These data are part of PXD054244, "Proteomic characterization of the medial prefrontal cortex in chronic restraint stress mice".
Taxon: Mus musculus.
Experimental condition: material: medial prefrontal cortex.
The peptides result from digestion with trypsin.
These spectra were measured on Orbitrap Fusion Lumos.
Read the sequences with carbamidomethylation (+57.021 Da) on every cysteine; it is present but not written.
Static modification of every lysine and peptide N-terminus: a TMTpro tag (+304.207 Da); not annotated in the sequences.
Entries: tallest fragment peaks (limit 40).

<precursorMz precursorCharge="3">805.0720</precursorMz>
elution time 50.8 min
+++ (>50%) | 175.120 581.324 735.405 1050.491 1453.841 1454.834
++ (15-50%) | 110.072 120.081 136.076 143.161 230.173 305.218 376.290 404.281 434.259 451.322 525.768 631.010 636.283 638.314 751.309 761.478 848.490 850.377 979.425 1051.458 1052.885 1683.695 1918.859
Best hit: EFPGLSDVTIAEVDCTAER
Probability: 0.99
Mods: only the fixed ones | Precursor mass error: +5.7 ppm | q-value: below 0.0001 | Taxon: Mus musculus | Order not fixed by the main ion series: P3-G4, S6-A11, C15-E18
Labelled peaks:
- 175.120: y1
- 636.283: y5
- 751.309: y6
- 850.377: y7
- 979.425: y8
- 434.259: b1
- 581.324: b2
- 735.405: b4
- 848.490: b5
- 120.081: imm(F)
- 305.218: intact tag